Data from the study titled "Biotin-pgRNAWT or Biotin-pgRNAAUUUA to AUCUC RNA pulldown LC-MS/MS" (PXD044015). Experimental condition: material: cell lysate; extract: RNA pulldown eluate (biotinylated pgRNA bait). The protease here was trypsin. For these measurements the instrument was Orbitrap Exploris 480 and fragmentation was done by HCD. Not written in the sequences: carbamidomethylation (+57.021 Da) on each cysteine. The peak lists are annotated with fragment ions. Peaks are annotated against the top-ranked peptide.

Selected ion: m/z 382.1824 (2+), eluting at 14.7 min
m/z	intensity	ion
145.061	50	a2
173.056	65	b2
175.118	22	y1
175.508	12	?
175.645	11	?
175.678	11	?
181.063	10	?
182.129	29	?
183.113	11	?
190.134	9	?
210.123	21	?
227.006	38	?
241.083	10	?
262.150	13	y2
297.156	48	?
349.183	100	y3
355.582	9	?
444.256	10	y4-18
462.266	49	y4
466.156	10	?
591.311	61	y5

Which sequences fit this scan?
GDELSSR
Reliability: 99%

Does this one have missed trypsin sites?
Missed sites: 0.

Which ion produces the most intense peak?
Ion: y3. m/z: 349.183. Corresponds to the last 3 residues (SSR), charge 1+.

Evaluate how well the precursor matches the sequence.
Since the calculated m/z is 382.1827, the error works out to -0.7 ppm.